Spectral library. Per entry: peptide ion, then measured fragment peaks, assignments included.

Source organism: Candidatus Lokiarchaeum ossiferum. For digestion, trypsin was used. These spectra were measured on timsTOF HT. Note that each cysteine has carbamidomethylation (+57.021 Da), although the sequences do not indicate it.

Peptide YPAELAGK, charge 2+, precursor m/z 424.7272
243.126 5
244.099 4
298.139 15 PAE internal
315.135 3
315.159 5
326.137 6
343.183 8
343.197 51 y7++
352.157 6
370.238 4
371.191 4 ELAG internal
384.229 5
388.245 6
388.255 12 y4
393.204 5
412.230 5
416.227 4
457.289 5
465.251 3
468.234 4
468.251 4
475.254 3
482.257 4
495.812 6
499.281 3 y5-H2O
511.282 5
517.303 19 y5
518.294 6
521.287 3
523.273 3
533.249 4
538.253 3
543.810 3
545.201 4
556.316 3
556.334 3
563.237 7
570.327 3 y6-H2O
570.343 3
571.376 4
573.336 3
588.307 4
588.336 67 y6
588.354 6
589.258 4
589.329 5
590.317 5
599.325 5
600.300 3
601.751 7
606.269 4
613.284 5
626.259 3
643.344 3
645.337 4 b6
678.377 3
685.371 3
685.389 100 y7
686.374 6
703.328 4
713.351 3
719.407 3
741.357 3
774.273 3
Estimated probability: 99%

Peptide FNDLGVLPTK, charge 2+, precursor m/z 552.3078
218.093 6
230.076 5 ND internal
241.133 5
262.118 7 b2
311.216 3
323.172 5
341.216 3
345.210 62 y3
365.142 3
367.195 4
377.145 36 b3
383.155 7
385.205 4
392.145 3
419.237 3
426.138 4
427.196 6
445.211 23
458.295 13 y4
458.309 4
459.308 5
463.241 5
473.199 4 b4-NH3
482.227 8
486.272 5
490.209 4
490.240 4
499.259 5
512.249 4
513.227 3
530.223 6 b5-NH3
534.331 3
534.782 3
542.260 3
547.260 4 b5
557.367 4 y5
573.385 4
578.364 4
596.316 3
597.301 5
601.299 4
612.335 5
614.390 100 y6
624.359 5
629.298 13 b6-NH3
647.318 7
653.366 3
698.372 4
715.399 8
721.331 4
727.473 31 y7
810.377 5
819.401 4
825.486 4 y8-NH3
842.500 75 y8
843.491 5
852.483 3
935.490 5
938.527 4 y9-H2O
939.515 6 y9-NH3
956.537 21 y9
956.555 12
957.509 4 b9
957.558 12
Estimated probability: 99%

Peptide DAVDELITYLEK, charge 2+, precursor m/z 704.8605
300.151 9
307.116 9
343.065 7
344.142 7
360.103 6
361.192 7
370.180 6
382.196 7
383.154 7 b4-H2O
388.531 10
400.121 7
401.168 9 b4
411.213 6
420.219 6
429.202 9
431.135 9
431.141 6
432.147 6
473.749 7
484.144 7
489.242 9
500.184 6
507.988 8
508.180 8
508.987 10
530.215 12 b5
552.306 9 y4
604.227 7
611.834 6 y10++
613.282 8
614.277 7
625.763 6
632.373 18
653.346 51 y5
654.342 12
654.361 32
672.382 8
695.857 8 precursor-H2O++
719.365 7
738.357 12 b7-H2O
766.426 38
766.441 19 y6
767.441 24
779.433 8
780.442 12
780.454 8
794.443 10
804.793 7
820.437 7
857.428 8 b8
861.508 8 y7-H2O
863.465 8
879.519 33 y7
947.504 6
990.564 7 y8-H2O
995.518 18
995.538 13
1008.562 11 y8
1035.448 6
1106.598 6
1108.628 8
1123.587 100 y9
1180.500 6
1223.653 6
Estimated probability: 99%

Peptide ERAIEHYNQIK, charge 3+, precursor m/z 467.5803
354.688 7
357.187 13 b3
368.688 8 b6++
372.187 8
377.113 11
396.192 10
401.706 10
402.203 10
423.185 8
424.902 8
450.224 18 b7++
455.888 7
457.731 7
459.168 7
461.582 7 precursor-H2O+++
462.237 20
475.245 8
479.785 6
485.257 8
485.270 9 y4-NH3
489.736 7
493.745 11
493.752 8
498.237 7 b8-H2O++
499.745 14
502.297 7 y4
507.243 56 b8++
512.238 7
515.760 29
532.613 7
557.273 39
559.804 7
562.769 7
567.309 6
569.255 7
571.272 75 b9++
571.319 14 a5
572.340 8
577.274 7
599.314 100 b5
605.309 8
606.619 7
613.812 11
625.773 7
627.813 9 b10++
627.829 8 y10-NH3++
628.302 14
628.319 17
633.793 7
636.312 7
636.621 8
648.311 8
649.332 9
649.811 8
651.948 9
663.219 7
665.363 72 y5
719.355 7
733.348 8
736.373 31 b6
763.345 67
764.338 10
861.965 8
1141.533 8 b9
Estimated probability: 98%